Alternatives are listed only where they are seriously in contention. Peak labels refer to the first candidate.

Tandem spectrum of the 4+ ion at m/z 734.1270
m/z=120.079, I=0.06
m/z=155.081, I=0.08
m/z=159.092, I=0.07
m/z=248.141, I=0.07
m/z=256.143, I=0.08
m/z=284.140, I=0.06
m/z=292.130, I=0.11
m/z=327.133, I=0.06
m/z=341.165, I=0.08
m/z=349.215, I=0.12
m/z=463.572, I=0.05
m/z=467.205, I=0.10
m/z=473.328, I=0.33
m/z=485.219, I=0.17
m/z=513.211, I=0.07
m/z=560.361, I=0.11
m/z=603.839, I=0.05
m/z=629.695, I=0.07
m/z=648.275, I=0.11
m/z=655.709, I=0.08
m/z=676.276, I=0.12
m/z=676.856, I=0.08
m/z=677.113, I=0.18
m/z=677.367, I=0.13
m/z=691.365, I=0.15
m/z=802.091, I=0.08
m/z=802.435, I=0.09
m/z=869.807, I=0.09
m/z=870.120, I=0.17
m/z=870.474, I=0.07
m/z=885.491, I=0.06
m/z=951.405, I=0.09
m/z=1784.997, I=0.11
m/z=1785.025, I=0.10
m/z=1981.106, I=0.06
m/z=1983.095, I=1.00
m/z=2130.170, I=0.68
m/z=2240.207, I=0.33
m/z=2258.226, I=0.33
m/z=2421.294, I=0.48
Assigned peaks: 473.328 = y2, 560.361 = y3, 349.215 = y4²⁺, 1784.997 = y11, 1983.095 = y13, 2130.170 = y14, 2258.226 = y15, 2421.294 = y16, 869.807 = y17³⁺, 327.133 = b4, 513.211 = b5, 676.276 = b6, 951.405 = b8, 2240.207 = y15-H2O, 485.219 = a5, 648.275 = a6, 155.081 = GP internal, 256.143 = PW-CO internal, 284.140 = PW internal, 292.130 = YQ internal, 341.165 = GPW internal, 120.079 = F immonium, 159.092 = W immonium
Rank 1: GDGPWYQFPTPEK(tmt)EFIDHSPK(tmt)
Match confidence: high
Precursor mass error: -0.4 ppm | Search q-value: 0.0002 | Source protein: NADH dehydrogenase [ubiquinone] 1 beta subcomplex subunit 5, mitochondrial (Ndufb5, Q9CQH3) | Residues: 164-184 | Organism: Mus musculus

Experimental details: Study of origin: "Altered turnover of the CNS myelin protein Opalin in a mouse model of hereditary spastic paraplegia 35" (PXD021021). Source organism: Mus musculus. Sample conditions: material: brain myelin; mixed conditions: wild type and FA2H knockout at 6, 13 and 17 months. Peptides were produced with trypsin as the protease. Mass spectrometer used: LTQ Orbitrap Velos. Where isotope peaks gave a fragment's charge, it was converted to its singly charged m/z.